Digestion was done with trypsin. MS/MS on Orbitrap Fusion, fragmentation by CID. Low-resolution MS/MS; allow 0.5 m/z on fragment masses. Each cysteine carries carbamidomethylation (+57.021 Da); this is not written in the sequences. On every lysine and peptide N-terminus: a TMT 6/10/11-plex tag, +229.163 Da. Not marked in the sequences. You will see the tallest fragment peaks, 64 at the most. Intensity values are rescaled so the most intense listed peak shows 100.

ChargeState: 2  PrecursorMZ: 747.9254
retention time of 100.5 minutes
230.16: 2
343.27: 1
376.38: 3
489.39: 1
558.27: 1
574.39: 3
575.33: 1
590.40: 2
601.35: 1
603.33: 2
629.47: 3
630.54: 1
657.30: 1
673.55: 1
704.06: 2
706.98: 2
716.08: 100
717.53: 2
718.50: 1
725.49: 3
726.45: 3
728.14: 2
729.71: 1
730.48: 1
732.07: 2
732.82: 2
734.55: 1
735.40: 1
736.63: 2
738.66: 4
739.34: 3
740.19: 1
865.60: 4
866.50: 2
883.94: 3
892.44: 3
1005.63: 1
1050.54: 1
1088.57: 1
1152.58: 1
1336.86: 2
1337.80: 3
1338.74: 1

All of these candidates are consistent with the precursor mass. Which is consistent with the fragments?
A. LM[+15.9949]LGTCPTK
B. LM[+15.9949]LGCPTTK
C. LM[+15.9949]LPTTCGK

A

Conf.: secure, 98%
Ion assignments: 376.38 y1, 574.39 y3, 892.44 y6